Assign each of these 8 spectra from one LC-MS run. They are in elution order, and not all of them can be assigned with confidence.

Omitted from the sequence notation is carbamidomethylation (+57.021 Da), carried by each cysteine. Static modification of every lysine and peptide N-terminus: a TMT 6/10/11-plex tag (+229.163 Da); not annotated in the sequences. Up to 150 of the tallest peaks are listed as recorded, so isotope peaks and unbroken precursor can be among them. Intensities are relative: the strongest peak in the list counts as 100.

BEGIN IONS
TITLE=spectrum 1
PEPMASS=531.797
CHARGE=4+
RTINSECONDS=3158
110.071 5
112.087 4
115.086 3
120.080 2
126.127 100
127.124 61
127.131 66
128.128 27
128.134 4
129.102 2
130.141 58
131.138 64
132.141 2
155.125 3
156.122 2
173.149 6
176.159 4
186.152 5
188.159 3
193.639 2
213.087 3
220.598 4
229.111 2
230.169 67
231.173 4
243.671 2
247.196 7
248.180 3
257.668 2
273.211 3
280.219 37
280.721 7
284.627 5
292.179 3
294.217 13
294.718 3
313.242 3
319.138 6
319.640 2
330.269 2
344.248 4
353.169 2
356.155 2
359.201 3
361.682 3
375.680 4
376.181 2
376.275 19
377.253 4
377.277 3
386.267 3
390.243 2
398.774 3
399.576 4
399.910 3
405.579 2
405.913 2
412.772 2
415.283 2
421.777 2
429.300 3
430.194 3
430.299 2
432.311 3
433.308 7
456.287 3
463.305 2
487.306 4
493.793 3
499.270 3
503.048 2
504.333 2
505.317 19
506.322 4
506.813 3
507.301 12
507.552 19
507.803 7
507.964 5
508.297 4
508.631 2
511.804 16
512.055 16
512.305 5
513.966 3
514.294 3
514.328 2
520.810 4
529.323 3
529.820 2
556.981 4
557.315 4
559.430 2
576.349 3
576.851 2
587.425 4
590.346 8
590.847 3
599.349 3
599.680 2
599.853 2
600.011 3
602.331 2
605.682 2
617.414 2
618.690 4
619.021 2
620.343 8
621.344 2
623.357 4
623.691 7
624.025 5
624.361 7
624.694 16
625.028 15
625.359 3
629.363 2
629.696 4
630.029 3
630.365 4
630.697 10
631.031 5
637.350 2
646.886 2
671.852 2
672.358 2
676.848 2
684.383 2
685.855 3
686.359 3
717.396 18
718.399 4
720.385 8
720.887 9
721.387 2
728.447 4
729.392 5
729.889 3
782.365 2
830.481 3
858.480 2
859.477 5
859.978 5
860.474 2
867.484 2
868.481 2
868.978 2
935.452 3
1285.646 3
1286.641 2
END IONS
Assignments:
| m/z | ion |
|---|---|
| 376.275 | y(1) +K |
| 505.317 | y(2) +E |
| 620.343 | y(3) +D |
| 717.396 | y(4) +P |
| 359.201 | y(4)++ |
| 830.481 | y(5) +L |
| 493.793 | y(6)++ +R |
| 637.350 | y(9)++ +ASE |
| 587.425 | b(1) +K |
| 294.217 | b(1)++ |
| 487.306 | y(2)-H2O |
| 602.331 | y(3)-H2O |
| 720.385 | y(11)-H3PO4++ |
| 377.253 | b(3)-H3PO4++ |
| 412.772 | b(4)-H3PO4++ |
| 456.287 | b(5)-H3PO4++ |
| 520.810 | b(6)-H3PO4++ |
| 559.430 | a(1) |
| 507.301 | parent-H3PO4++++ |
| 112.087 | immonium R-NH3 |
| 230.169 | cleaved tag |
| 126.127 | tag reporter |
| 127.124 | tag reporter |
| 127.131 | tag reporter |
| 128.128 | tag reporter |
| 128.134 | tag reporter |
| 130.141 | tag reporter |
| 131.138 | tag reporter |
| 132.141 | tag reporter isotope |
| 231.173 | cleaved tag isotope |
| 294.718 | b(1)++ isotope |
| 377.277 | y(1) isotope |
| 506.322 | y(2) isotope |
| 507.552 | parent-H3PO4++++ isotope |
| 507.803 | parent-H3PO4++++ 2nd isotope |
| 621.344 | y(3) isotope |
| 718.399 | y(4) isotope |
| 720.887 | y(11)-H3PO4++ isotope |
| 721.387 | y(11)-H3PO4++ 2nd isotope |
Top hit: KPS(ph)ASERLPDEK, secure
Modified residues: phosphorylation on S3; Formula: C81[13C]12H158N20[15N]3O30P; Intensity explained: 59%; Source protein: Pericentriolar material 1 protein (PCM1, Q15154)

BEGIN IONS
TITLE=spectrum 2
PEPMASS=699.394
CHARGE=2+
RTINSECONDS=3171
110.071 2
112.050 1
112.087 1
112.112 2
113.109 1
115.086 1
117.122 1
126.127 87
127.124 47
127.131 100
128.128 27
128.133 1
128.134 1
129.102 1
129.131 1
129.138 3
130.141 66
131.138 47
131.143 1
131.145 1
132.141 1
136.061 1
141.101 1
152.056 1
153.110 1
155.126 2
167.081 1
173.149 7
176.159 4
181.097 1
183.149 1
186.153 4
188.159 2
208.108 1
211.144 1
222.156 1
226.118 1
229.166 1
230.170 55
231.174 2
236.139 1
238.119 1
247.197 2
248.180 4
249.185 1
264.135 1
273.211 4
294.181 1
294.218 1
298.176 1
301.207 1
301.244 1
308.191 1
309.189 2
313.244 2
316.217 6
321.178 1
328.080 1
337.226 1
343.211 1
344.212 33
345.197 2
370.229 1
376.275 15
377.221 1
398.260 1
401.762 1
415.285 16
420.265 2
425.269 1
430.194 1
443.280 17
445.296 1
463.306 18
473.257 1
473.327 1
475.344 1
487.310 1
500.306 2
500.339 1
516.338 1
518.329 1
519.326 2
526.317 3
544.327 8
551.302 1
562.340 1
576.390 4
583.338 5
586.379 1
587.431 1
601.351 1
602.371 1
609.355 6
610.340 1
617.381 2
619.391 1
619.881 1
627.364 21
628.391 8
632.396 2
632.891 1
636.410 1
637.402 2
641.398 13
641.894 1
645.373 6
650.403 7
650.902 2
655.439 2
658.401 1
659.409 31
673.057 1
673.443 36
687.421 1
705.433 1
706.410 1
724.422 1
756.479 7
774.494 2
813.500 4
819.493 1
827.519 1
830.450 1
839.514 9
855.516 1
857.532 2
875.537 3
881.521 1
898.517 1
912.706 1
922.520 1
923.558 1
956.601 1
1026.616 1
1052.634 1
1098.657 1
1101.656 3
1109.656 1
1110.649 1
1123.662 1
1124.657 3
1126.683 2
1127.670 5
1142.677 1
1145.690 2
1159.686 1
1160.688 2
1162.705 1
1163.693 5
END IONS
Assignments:
| m/z | ion |
|---|---|
| 376.275 | y(1) +K |
| 463.306 | y(2) +S |
| 576.390 | y(3) +I |
| 673.443 | y(4) +P |
| 337.226 | y(4)++ |
| 344.212 | b(1) +N |
| 443.280 | b(2) +V |
| 544.327 | b(3) +T |
| 445.296 | y(2)-H2O |
| 756.479 | y(5)-H3PO4 |
| 857.532 | y(6)-H3PO4 |
| 956.601 | y(7)-H3PO4 |
| 425.269 | b(2)-H2O |
| 526.317 | b(3)-H2O |
| 627.364 | b(4)-H3PO4 |
| 724.422 | b(5)-H3PO4 |
| 316.217 | a(1) |
| 415.285 | a(2) |
| 516.338 | a(3) |
| 650.403 | parent-H3PO4++ |
| 183.149 | PI-CO internal |
| 211.144 | PI internal |
| 298.176 | PIS internal |
| 230.170 | cleaved tag |
| 126.127 | tag reporter |
| 127.124 | tag reporter |
| 127.131 | tag reporter |
| 128.128 | tag reporter |
| 128.133 | tag reporter |
| 128.134 | tag reporter |
| 129.131 | tag reporter |
| 129.138 | tag reporter |
| 130.141 | tag reporter |
| 131.138 | tag reporter |
| 131.143 | tag reporter |
| 131.145 | tag reporter |
| 132.141 | tag reporter isotope |
| 231.174 | cleaved tag isotope |
| 650.902 | parent-H3PO4++ isotope |
Top hit: NVTT(ph)PISK, secure
Modified residues: phosphorylation on T4; Formula: C53[13C]8H107N12[15N]2O20P; Intensity explained: 74%; Source protein: Abnormal spindle-like microcephaly-associated protein (ASPM, Q8IZT6)

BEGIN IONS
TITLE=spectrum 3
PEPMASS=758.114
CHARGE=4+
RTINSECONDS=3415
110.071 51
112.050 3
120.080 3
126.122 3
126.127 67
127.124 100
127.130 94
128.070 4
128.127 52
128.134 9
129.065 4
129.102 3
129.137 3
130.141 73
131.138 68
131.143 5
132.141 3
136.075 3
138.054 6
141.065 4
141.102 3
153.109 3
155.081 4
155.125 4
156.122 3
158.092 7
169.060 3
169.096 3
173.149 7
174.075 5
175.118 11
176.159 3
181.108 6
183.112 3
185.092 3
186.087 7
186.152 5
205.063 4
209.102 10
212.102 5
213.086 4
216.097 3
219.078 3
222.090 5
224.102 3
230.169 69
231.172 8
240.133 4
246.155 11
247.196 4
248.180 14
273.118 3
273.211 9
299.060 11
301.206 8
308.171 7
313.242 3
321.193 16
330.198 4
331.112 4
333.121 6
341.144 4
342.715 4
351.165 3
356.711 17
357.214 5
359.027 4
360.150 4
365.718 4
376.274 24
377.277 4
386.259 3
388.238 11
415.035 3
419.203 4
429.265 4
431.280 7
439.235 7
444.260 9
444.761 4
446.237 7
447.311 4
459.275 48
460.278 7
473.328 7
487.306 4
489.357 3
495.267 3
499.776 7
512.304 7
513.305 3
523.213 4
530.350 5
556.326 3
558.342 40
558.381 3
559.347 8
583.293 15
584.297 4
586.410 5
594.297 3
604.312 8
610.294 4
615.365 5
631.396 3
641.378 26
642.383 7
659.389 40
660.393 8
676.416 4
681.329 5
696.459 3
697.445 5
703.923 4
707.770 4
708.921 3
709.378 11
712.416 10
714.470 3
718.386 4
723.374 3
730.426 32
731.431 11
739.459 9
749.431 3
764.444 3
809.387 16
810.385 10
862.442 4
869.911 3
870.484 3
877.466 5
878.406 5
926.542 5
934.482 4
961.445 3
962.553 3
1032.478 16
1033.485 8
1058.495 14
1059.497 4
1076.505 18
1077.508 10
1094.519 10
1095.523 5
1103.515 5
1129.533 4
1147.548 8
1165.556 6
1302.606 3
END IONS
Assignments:
| m/z | ion |
|---|---|
| 175.118 | y(1) +R |
| 246.155 | y(2) +A |
| 446.237 | y(4) +AE |
| 583.293 | y(5) +H |
| 809.387 | y(7) +PE |
| 1094.519 | y(10) +PTS |
| 1165.556 | y(11) +A |
| 1302.606 | y(12) +H |
| 301.206 | b(1) +A |
| 388.238 | b(2) +S |
| 459.275 | b(3) +A |
| 558.342 | b(4) +V |
| 659.389 | b(5) +T |
| 730.426 | b(6) +A |
| 877.466 | b(7) +M(ox) |
| 934.482 | b(8) +G |
| 158.092 | y(1)-NH3 |
| 878.406 | y(8)-H2O |
| 1076.505 | y(10)-H2O |
| 1147.548 | y(11)-H2O |
| 641.378 | b(5)-H2O |
| 712.416 | b(6)-H2O |
| 870.484 | b(8)-CH4SO |
| 1058.495 | b(19)-H2O++ |
| 273.211 | a(1) |
| 431.280 | a(3) |
| 530.350 | a(4) |
| 631.396 | a(5) |
| 141.102 | AP-CO internal |
| 169.096 | AP internal |
| 181.108 | HA-CO internal |
| 185.092 | SP internal |
| 186.087 | GQ internal |
| 205.063 | M(ox)G internal |
| 209.102 | HA internal |
| 216.097 | SQ internal |
| 219.078 | AM(ox) internal |
| 273.118 | SQG internal |
| 308.171 | GLH internal |
| 333.121 | M(ox)GQ internal |
| 110.071 | immonium H |
| 230.169 | cleaved tag |
| 126.122 | tag reporter |
| 126.127 | tag reporter |
| 127.124 | tag reporter |
| 127.130 | tag reporter |
| 128.127 | tag reporter |
| 128.134 | tag reporter |
| 129.137 | tag reporter |
| 130.141 | tag reporter |
| 131.138 | tag reporter |
| 131.143 | tag reporter |
| 132.141 | tag reporter isotope |
| 231.172 | cleaved tag isotope |
| 460.278 | b(3) isotope |
| 559.347 | b(4) isotope |
| 584.297 | y(5) isotope |
| 642.383 | b(5)-H2O isotope |
| 660.393 | b(5) isotope |
| 731.431 | b(6) isotope |
| 810.385 | y(7) isotope |
| 1077.508 | y(10)-H2O isotope |
| 1095.523 | y(10) isotope |
Top hit: ASAVTAM(ox)GQLS(ph)SQGLHAPTSPEHAEAR, uncertain; else ASAVTAM(ox)GQLSS(ph)QGLHAPTSPEHAEAR, uncertain
Localization is not certain.
Source protein: Integrator complex assembly factor BRAT1 (BRAT1, Q6PJG6)

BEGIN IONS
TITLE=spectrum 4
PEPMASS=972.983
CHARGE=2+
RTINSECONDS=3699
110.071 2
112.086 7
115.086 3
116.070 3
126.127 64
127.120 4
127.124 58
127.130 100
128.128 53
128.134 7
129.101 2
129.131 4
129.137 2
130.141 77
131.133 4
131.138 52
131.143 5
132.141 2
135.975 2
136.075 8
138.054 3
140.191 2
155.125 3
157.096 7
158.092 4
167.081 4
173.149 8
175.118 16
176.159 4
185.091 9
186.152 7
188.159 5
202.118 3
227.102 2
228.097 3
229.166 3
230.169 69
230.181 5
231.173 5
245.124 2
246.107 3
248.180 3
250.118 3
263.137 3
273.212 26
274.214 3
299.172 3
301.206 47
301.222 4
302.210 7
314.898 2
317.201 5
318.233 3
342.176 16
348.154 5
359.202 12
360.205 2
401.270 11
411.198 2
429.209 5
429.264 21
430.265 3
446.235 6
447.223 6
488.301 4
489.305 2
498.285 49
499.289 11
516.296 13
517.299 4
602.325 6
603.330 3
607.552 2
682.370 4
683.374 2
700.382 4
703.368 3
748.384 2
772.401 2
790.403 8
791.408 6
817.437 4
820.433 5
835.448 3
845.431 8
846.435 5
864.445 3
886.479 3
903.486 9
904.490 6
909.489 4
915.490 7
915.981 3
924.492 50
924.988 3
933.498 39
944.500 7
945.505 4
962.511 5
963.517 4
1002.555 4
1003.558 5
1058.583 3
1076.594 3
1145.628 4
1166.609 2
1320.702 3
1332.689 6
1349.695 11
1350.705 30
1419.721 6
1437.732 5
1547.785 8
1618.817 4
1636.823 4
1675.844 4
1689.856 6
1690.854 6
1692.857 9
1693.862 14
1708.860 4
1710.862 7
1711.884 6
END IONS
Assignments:
| m/z | ion |
|---|---|
| 175.118 | y(1) +R |
| 359.202 | y(3) +PS |
| 446.235 | y(4) +S |
| 602.325 | y(6) +GV |
| 703.368 | y(7) +T |
| 790.403 | y(8) +S |
| 903.486 | y(9) +I |
| 1002.555 | y(10) +V |
| 1349.695 | y(13) +PSY |
| 301.206 | b(1) +A |
| 429.264 | b(2) +Q |
| 158.092 | y(1)-NH3 |
| 245.124 | y(2)-NH3 |
| 342.176 | y(3)-NH3 |
| 429.209 | y(4)-NH3 |
| 498.285 | b(3)-H3PO4 |
| 682.370 | b(5)-H3PO4 |
| 845.431 | b(6)-H3PO4 |
| 944.500 | b(7)-H3PO4 |
| 273.212 | a(1) |
| 401.270 | a(2) |
| 228.097 | STG-H2O internal |
| 246.107 | STG internal |
| 348.154 | PSY internal |
| 447.223 | PSYV internal |
| 112.086 | immonium R-NH3 |
| 136.075 | immonium Y |
| 230.169 | cleaved tag |
| 126.127 | tag reporter |
| 127.120 | tag reporter |
| 127.124 | tag reporter |
| 127.130 | tag reporter |
| 128.128 | tag reporter |
| 128.134 | tag reporter |
| 129.131 | tag reporter |
| 129.137 | tag reporter |
| 130.141 | tag reporter |
| 131.133 | tag reporter |
| 131.138 | tag reporter |
| 131.143 | tag reporter |
| 132.141 | tag reporter isotope |
| 231.173 | cleaved tag isotope |
| 274.214 | a(1) isotope |
| 302.210 | b(1) isotope |
| 360.205 | y(3) isotope |
| 430.265 | b(2) isotope |
| 499.289 | b(3)-H3PO4 isotope |
| 603.330 | y(6) isotope |
| 683.374 | b(5)-H3PO4 isotope |
| 791.408 | y(8) isotope |
| 846.435 | b(6)-H3PO4 isotope |
| 904.490 | y(9) isotope |
| 945.505 | b(7)-H3PO4 isotope |
| 1003.558 | y(10) isotope |
Top hit: AQS(ph)PSYVISTGVSPSR, probable; else AQSPS(ph)YVISTGVSPSR, outside chance
Localization is not certain.
Modified residues: phosphorylation on S3; Formula: C78[13C]4H135N21[15N]O30P; Intensity explained: 68%; Source protein: Plakophilin-4 (PKP4, Q99569)

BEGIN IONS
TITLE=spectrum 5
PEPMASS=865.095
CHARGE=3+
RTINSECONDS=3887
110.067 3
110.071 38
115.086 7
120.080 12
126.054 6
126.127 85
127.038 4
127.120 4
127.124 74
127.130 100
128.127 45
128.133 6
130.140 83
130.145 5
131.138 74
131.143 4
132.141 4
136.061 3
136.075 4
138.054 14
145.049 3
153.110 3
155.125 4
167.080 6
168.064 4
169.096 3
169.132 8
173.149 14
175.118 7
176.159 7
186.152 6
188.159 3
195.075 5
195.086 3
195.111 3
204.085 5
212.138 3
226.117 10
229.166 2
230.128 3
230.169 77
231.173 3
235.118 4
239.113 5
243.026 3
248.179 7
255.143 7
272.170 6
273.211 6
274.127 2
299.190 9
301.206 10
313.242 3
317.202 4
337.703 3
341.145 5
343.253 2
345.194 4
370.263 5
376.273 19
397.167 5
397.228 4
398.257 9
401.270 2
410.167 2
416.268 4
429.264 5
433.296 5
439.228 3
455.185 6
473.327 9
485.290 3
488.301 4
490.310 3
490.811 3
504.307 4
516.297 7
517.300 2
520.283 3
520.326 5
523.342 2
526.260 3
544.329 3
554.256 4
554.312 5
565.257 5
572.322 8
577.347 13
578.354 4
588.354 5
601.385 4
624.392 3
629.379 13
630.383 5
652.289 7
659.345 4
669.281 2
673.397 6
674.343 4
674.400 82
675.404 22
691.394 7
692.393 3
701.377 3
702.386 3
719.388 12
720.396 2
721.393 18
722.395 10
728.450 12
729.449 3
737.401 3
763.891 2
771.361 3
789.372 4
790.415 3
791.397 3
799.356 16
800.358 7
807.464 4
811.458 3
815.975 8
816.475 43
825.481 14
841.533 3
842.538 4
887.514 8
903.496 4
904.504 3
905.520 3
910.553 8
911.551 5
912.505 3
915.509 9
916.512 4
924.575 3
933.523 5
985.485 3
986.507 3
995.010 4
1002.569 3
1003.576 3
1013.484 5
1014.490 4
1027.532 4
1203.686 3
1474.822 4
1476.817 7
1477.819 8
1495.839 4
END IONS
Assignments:
| m/z | ion |
|---|---|
| 376.273 | y(1) +K |
| 433.296 | y(2) +G |
| 520.326 | y(3) +S |
| 577.347 | y(4) +G |
| 674.400 | y(5) +P |
| 337.703 | y(5)++ |
| 811.458 | y(6) +H |
| 912.505 | y(7) +T |
| 1027.532 | y(8) +D |
| 397.167 | b(1) +S(ph) |
| 1013.484 | b(7) |
| 416.268 | y(2)-NH3 |
| 397.228 | y(6)-H2O++ |
| 398.257 | b(2)-H3PO4 |
| 485.290 | b(3)-H3PO4 |
| 565.257 | b(3)-H2O |
| 572.322 | b(4)-H3PO4 |
| 652.289 | b(4)-H2O |
| 719.388 | b(5)-H3PO4 |
| 799.356 | b(5)-H2O |
| 915.509 | b(7)-H3PO4 |
| 985.485 | a(7) |
| 341.145 | PQD internal |
| 455.185 | PQDN internal |
| 554.256 | PQDNV internal |
| 669.281 | PQDNVD internal |
| 110.071 | immonium H |
| 120.080 | immonium F |
| 230.169 | cleaved tag |
| 126.127 | tag reporter |
| 127.120 | tag reporter |
| 127.124 | tag reporter |
| 127.130 | tag reporter |
| 128.127 | tag reporter |
| 128.133 | tag reporter |
| 130.140 | tag reporter |
| 130.145 | tag reporter |
| 131.138 | tag reporter |
| 131.143 | tag reporter |
| 132.141 | tag reporter isotope |
| 231.173 | cleaved tag isotope |
| 578.354 | y(4) isotope |
| 675.404 | y(5) isotope |
| 720.396 | b(5)-H3PO4 isotope |
| 800.358 | b(5)-H2O isotope |
| 916.512 | b(7)-H3PO4 isotope |
| 1014.490 | b(7) isotope |
Top hit: S(ph)VSSFPVPQDNVDTHPGSGK, uncertain; else SVS(ph)SFPVPQDNVDTHPGSGK, uncertain; else SVSS(ph)FPVPQDNVDTHPGSGK, outside chance
Localization is not certain.
Source protein: Autophagy-related protein 16-1 (ATG16L1, Q676U5)

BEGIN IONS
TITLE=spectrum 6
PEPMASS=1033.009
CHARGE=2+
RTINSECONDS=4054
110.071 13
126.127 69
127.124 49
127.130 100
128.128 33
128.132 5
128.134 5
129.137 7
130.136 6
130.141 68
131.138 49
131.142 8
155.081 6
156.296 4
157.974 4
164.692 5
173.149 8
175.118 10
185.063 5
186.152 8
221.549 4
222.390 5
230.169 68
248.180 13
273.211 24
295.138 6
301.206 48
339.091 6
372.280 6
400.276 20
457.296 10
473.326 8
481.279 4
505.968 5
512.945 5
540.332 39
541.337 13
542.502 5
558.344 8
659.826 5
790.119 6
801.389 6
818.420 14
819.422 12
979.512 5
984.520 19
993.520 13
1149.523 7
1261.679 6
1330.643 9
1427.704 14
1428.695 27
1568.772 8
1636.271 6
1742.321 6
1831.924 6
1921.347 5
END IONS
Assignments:
| m/z | ion |
|---|---|
| 175.118 | y(1) +R |
| 818.420 | y(8) |
| 1330.643 | y(16) |
| 1427.704 | y(17) +P |
| 301.206 | b(1) +A |
| 400.276 | b(2) +V |
| 457.296 | b(3) +G |
| 801.389 | y(8)-NH3 |
| 540.332 | b(4)-H3PO4 |
| 979.512 | b(11)-H3PO4 |
| 273.211 | a(1) |
| 372.280 | a(2) |
| 155.081 | PG internal |
| 230.169 | cleaved tag |
| 126.127 | tag reporter |
| 127.124 | tag reporter |
| 127.130 | tag reporter |
| 128.128 | tag reporter |
| 128.132 | tag reporter |
| 128.134 | tag reporter |
| 129.137 | tag reporter |
| 130.136 | tag reporter |
| 130.141 | tag reporter |
| 131.138 | tag reporter |
| 131.142 | tag reporter |
| 541.337 | b(4)-H3PO4 isotope |
| 819.422 | y(8) isotope |
Top hit: AVGT(ph)PGGGGGGAVPGISAMSR, probable
Modified residues: phosphorylation on T4; Formula: C80[13C]4H143N25[15N]O30PS; Intensity explained: 75%; Source protein: Protein PRRC2A (PRRC2A, P48634)

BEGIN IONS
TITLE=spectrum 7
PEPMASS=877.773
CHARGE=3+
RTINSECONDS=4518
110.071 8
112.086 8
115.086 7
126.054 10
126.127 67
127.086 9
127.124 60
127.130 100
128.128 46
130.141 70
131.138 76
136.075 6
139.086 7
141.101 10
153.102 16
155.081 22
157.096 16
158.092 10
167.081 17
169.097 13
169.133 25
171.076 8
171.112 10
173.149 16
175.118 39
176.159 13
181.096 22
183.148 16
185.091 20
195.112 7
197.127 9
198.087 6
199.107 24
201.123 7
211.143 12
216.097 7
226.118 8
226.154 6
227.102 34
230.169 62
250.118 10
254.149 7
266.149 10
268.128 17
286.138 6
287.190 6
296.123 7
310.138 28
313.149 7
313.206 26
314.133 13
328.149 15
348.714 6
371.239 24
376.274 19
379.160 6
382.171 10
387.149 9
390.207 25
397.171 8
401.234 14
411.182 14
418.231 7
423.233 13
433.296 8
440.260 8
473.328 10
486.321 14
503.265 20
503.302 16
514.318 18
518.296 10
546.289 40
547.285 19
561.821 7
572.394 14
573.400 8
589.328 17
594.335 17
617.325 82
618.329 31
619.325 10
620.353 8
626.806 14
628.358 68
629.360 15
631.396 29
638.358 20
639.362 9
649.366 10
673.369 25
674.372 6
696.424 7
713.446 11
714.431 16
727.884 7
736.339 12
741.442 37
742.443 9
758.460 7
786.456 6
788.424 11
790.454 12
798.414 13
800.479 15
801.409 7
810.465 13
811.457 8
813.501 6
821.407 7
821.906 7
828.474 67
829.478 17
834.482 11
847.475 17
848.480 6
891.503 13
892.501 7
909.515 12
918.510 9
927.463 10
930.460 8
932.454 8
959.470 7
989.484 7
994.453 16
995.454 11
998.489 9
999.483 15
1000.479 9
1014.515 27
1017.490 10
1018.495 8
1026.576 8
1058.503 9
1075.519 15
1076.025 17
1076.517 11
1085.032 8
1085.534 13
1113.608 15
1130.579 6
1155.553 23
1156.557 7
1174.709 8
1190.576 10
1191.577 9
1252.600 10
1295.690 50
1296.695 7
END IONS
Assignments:
| m/z | ion |
|---|---|
| 175.118 | y(1) +R |
| 371.239 | y(3) +PV |
| 736.339 | y(6) +PTS(ph) |
| 932.454 | y(8) +PV |
| 989.484 | y(9) +G |
| 287.190 | b(1) +G |
| 401.234 | b(2) +N |
| 514.318 | b(3) +L |
| 628.358 | b(4) +N |
| 741.442 | b(5) +L |
| 828.474 | b(6) +S |
| 1026.576 | b(8) +PT |
| 1113.608 | b(9) +S |
| 158.092 | y(1)-NH3 |
| 440.260 | y(4)-H3PO4 |
| 638.358 | y(6)-H3PO4 |
| 834.482 | y(8)-H3PO4 |
| 891.503 | y(9)-H3PO4 |
| 810.465 | b(6)-H2O |
| 811.457 | b(6)-NH3 |
| 486.321 | a(3) |
| 713.446 | a(5) |
| 800.479 | a(6) |
| 226.118 | AGP internal |
| 254.149 | GPV internal |
| 268.128 | SPT-H2O internal |
| 286.138 | SPT internal |
| 296.123 | SPE-H2O internal |
| 310.138 | PET-H2O internal |
| 314.133 | SPE internal |
| 328.149 | PET internal |
| 112.086 | immonium R-NH3 |
| 230.169 | cleaved tag |
| 126.127 | tag reporter |
| 127.124 | tag reporter |
| 127.130 | tag reporter |
| 128.128 | tag reporter |
| 130.141 | tag reporter |
| 131.138 | tag reporter |
| 629.360 | b(4) isotope |
| 639.362 | y(6)-H3PO4 isotope |
| 742.443 | b(5) isotope |
| 829.478 | b(6) isotope |
| 892.501 | y(9)-H3PO4 isotope |
Top hit: GNLNLSPTSPETMAGPVPTS(ph)PVR, secure
Modified residues: phosphorylation on S20; Formula: C107[13C]4H185N29[15N]O39PS; Intensity explained: 43%; Source protein: Intermembrane lipid transfer protein VPS13B (VPS13B, Q7Z7G8)

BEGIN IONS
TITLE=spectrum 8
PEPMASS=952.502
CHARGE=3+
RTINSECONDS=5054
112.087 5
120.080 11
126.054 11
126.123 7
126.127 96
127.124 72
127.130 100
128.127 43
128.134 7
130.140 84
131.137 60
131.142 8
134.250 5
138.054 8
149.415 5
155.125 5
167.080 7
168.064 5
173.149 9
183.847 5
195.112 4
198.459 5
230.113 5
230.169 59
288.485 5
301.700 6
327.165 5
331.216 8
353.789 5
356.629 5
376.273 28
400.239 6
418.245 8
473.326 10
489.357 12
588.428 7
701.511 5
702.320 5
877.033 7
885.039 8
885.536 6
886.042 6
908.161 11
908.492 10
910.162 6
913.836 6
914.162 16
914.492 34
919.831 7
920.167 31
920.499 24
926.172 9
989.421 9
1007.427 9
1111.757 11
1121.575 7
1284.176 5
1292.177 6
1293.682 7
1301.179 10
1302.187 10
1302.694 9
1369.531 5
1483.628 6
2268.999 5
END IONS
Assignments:
| m/z | ion |
|---|---|
| 376.273 | y(1) +K |
| 489.357 | y(2) +L |
| 588.428 | y(3) +V |
| 701.511 | y(4) +L |
| 1111.757 | y(8) |
| 885.039 | y(13)++ |
| 331.216 | b(1) +T |
| 418.245 | b(2) +S |
| 400.239 | b(2)-H2O |
| 989.421 | b(7)-H3PO4 |
| 919.831 | parent-H3PO4+++ |
| 112.087 | immonium R-NH3 |
| 230.169 | cleaved tag |
| 126.123 | tag reporter |
| 126.127 | tag reporter |
| 127.124 | tag reporter |
| 127.130 | tag reporter |
| 128.127 | tag reporter |
| 128.134 | tag reporter |
| 130.140 | tag reporter |
| 131.137 | tag reporter |
| 131.142 | tag reporter |
| 885.536 | y(13)++ isotope |
| 886.042 | y(13)++ 2nd isotope |
Top hit: TSS(ph)EEEDSRREEPSLLLVLK, favoured; else TS(ph)SEEEDSRREEPSLLLVLK, outside chance
Localization is not certain.
Source protein: Inositol hexakisphosphate and diphosphoinositol-pentakisphosphate kinase 2 (PPIP5K2, O43314)

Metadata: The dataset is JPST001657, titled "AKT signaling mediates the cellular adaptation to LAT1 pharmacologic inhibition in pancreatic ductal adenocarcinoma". The sample was sourced from Homo sapiens. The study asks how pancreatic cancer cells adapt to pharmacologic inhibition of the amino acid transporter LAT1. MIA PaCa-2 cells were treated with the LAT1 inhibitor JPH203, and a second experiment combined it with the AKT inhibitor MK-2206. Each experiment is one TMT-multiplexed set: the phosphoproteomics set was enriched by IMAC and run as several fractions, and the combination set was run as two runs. Digested with trypsin. Recorded on Q Exactive.